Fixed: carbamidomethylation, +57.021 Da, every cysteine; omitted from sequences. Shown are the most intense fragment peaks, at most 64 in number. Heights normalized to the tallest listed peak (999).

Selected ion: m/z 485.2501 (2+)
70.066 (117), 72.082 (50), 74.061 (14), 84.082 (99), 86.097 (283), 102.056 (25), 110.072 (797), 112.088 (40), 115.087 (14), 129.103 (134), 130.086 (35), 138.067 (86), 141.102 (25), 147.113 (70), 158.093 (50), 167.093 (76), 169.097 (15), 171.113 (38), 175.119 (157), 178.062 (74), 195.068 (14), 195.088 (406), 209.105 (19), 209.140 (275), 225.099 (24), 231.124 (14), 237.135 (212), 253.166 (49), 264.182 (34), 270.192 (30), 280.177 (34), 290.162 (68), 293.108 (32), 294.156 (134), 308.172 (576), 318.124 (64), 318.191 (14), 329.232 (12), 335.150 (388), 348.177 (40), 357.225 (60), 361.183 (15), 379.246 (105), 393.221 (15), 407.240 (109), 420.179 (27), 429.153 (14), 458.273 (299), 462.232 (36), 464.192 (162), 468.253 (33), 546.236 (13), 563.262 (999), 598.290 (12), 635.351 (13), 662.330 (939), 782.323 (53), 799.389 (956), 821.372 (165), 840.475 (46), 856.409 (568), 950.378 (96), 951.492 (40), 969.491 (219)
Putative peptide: IGHVVECR
Confidence in the match: almost certain
Calculated mass: 968.4862 Da | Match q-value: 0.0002 | Protein's organism: Sordaria macrospora | Residues the ladder does not order: none
Ion assignments: 72.082 (imm. V) | 86.097 (imm. L/I) | 102.056 (imm. E) | 110.072 (imm. H) | 112.088 (imm. R-NH3) | 158.093 (y1-NH3) | 167.093 (int GH-CO) | 171.113 (b2) | 175.119 (y1) | 195.088 (int GH) | 209.140 (int HV-CO) | 237.135 (int HV) | 280.177 (a3) | 290.162 (b3-H2O) | 294.156 (int GHV) | 308.172 (b3) | 318.124 (y2-NH3) | 335.150 (y2) | 379.246 (a4) | 407.240 (b4) | 464.192 (y3) | 546.236 (y4-NH3) | 563.262 (y4) | 635.351 (b6) | 662.330 (y5) | 799.389 (y6) | 856.409 (y7) | 969.491 (precursor)

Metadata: Taxon: Sordaria macrospora. The study establishes TurboID-based proximity labeling (BioID) in the filamentous fungus Sordaria macrospora, using the STRIPAK complex interactor SCI1 as bait. Four biological replicates of a deletion strain complemented with SCI1-TurboID and four of a control strain expressing free TurboID were biotin-boosted, and biotinylated proteins were affinity-enriched and quantified label-free. Conditions of this sample: material: mycelium; medium: Sordaria Westergaard's medium with 50 nM biotin and 40 mg/L arginine; time: 4 days growth; treatment: biotin boost 10 µM, 30 min; extract: biotin affinity purification (Strep-Tactin). Protein cleavage by trypsin. Data were collected on Q Exactive HF. Peaks come from MaxQuant's processed lists, in which most multiply charged fragments are given as 1+.